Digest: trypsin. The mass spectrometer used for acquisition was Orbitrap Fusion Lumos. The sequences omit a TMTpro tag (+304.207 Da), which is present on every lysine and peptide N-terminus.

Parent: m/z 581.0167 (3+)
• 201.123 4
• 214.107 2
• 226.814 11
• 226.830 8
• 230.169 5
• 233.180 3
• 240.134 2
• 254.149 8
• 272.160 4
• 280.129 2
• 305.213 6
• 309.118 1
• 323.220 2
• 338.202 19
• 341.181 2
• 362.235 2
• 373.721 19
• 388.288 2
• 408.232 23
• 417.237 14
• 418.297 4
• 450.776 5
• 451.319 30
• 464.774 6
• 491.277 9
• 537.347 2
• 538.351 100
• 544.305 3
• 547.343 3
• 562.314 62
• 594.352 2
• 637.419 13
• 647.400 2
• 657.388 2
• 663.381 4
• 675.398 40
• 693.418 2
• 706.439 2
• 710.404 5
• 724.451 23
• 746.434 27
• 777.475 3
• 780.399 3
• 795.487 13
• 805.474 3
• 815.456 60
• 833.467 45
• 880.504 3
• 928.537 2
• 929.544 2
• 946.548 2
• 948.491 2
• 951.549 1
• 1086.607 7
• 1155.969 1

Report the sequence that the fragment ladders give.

Taking the precursor at m/z 581.0167 with its charge of 3+, we get a neutral mass of 1740.028 Da.

y series (read from the C-terminus; start 19.018, water plus a proton):
y1 451.319: +432.301 = K(+304.21)
y2 538.351: +87.032 = S
y3 637.419: +99.068 = V
y4 724.451: +87.032 = S
y5 795.487: +71.036 = A
Taking the last y ion from MH+ leaves 945.55 = an unresolved gap

In the b series, reading runs from the N-terminus and begins at a proton (1.007):
b1 362.235: +361.228 = G with the terminal +304.21
b2 491.277: +129.042 = E
b3 562.314: +71.037 = A
b4 675.398: +113.084 = L/I
b5 746.434: +71.036 = A
b6 833.467: +87.033 = S
b7 946.548: +113.081 = L/I

The peptide GEALASIASVSK is the match, with a theoretical mass of 1740.028 Da. The ladders do not distinguish L from I.

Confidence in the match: firm, 99%
Fragment ions:
- y1, 451.319
- y2, 538.351
- y3, 637.419
- y4, 724.451
- y5, 795.487
- b1, 362.235
- b2, 491.277
- b3, 562.314
- b4, 675.398
- b5, 746.434
- b6, 833.467
- b7, 946.548
- y4-H2O, 706.439
- y5-H2O, 777.475
- b3-H2O, 544.305
- b4-H2O, 657.388
- b6-H2O, 815.456
- b7-H2O, 928.537
- b9-H2O, 1086.607
- a4, 647.400
- a6, 805.474
- SI internal, 201.123
- LAS-H2O internal, 254.149
- LAS internal, 272.160
- intact tag, 305.213
- b7-H2O M+1, 929.544